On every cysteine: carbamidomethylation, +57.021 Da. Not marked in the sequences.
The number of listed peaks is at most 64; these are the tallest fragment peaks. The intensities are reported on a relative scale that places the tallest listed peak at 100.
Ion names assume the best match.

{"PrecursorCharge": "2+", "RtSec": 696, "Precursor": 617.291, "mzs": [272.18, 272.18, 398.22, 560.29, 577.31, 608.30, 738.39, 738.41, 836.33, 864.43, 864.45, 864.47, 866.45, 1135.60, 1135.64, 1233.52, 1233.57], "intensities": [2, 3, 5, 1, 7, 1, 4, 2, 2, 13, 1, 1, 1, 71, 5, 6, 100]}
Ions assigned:
y_2: 272.18
b_8^2: 398.22
b_7: 738.39
y_7: 836.33
b_9-98: 864.43
prec: 1233.57
Rank 1: RVAAPQDGS(ph)PR
Probability: 90%
Alternative assignments: nothing close
Modified residues: phosphorylation on S9; Calculated monoisotopic mass: 1232.5663 Da; Share of listed intensity explained: 55%; Backbone bonds with an ion: 4 of 10

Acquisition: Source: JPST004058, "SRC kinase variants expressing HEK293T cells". Derived from Homo sapiens. Proteins were cut into peptides with trypsin.